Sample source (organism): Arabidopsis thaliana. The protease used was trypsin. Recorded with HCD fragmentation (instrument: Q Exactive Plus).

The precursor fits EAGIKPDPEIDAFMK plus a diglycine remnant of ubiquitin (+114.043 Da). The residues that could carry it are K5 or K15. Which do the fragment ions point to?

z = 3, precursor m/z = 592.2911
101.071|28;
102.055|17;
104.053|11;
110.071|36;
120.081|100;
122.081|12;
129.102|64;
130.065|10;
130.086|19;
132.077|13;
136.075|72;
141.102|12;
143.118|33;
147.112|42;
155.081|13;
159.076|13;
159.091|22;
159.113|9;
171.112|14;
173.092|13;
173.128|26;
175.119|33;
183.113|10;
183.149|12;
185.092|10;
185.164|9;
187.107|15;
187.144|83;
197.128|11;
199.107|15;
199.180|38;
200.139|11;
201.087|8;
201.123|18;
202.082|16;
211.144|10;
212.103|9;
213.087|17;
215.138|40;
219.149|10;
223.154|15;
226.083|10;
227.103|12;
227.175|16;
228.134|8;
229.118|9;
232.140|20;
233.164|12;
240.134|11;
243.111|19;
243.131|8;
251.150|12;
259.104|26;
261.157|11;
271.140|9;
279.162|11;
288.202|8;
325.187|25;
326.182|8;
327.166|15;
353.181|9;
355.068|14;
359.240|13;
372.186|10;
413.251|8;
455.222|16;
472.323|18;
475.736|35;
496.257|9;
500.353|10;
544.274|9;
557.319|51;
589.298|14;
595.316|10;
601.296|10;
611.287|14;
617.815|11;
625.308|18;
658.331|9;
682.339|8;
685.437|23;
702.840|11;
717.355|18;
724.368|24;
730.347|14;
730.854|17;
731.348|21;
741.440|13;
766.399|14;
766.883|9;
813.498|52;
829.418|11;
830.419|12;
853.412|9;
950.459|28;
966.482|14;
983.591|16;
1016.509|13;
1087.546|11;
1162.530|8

The modified residue is K5: EAGIK(gg)PDPEIDAFMK. Modification at K5 explains y1 at 147.112, y8(2+) at 475.736 and y8 at 950.459; modification at K15 does not.

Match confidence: 0.90
Ions assigned:
mz,ion
102.055,a1
104.053,imm. M
120.081,imm. F
129.102,y1-18
130.086,y1-17
147.112,y1
173.092,a2
201.087,b2
353.181,b4-18
475.736,y8(2+)
496.257,y4
595.316,b5-18
611.287,y5
702.840,y11(2+)
724.368,y6
853.412,y7
950.459,y8
1162.530,y10
Probable second peptide in the scan: SNGIQNVLALR/2 at m/z 592.84, with y1 175.119, b2 202.082, b3 259.104, y2 288.202, y3 359.240, b4 372.186, y4 472.323, y6 685.437, y7 813.498, y9 983.591